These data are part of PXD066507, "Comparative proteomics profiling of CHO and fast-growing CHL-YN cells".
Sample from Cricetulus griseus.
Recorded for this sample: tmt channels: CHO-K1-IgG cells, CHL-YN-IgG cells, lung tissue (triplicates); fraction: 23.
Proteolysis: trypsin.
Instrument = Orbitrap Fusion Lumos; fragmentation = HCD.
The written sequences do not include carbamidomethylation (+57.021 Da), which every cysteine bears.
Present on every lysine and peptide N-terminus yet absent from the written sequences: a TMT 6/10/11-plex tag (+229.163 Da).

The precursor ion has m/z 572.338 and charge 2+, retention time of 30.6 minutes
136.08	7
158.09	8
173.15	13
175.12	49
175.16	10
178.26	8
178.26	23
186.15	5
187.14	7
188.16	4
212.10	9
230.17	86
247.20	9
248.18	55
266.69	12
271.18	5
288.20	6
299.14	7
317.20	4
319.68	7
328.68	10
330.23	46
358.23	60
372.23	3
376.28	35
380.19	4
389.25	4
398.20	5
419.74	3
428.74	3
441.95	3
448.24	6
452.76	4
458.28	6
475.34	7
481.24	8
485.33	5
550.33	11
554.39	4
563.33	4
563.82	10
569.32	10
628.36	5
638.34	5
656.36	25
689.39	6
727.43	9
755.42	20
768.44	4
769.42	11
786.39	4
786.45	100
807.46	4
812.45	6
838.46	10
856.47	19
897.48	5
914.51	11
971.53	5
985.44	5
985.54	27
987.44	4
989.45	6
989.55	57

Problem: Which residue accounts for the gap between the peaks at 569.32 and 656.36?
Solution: The separation is 87.04, consistent with serine (S) at residue mass 87.03.

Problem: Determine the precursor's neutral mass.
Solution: The value is 1142.661 Da, the product of (m/z − 1.00728) and 2.

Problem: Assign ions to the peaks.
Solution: 786.45: y7, 230.17: tag ion, 358.23: b1, 175.12: y1, 330.23: a1, 656.36: b4, 755.42: b5, 856.47: b6, 769.42: y7-NH3, 838.46: b6-H2O, 569.32: b3, 563.82: precursor-NH3^2, 212.10: internal-PN, 727.43: a5, 158.09: y1-NH3, 299.14: internal-PNS, 689.39: y6, 288.20: y2, 628.36: a4, 271.18: y2-NH3, 398.20: internal-PNSV, 638.34: b4-H2O, 768.44: y7-H2O, 563.33: precursor-H2O^2, 389.25: y3, 372.23: y3-NH3

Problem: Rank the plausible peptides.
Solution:
1. QPNSVTIR: very high, 99%

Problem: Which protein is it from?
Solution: Centromere/kinetochore protein zw10 homolog (Zw10, G3ILM5), residues 269 to 276.

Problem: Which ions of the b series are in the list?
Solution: b1, b3, b4, b5 and b6.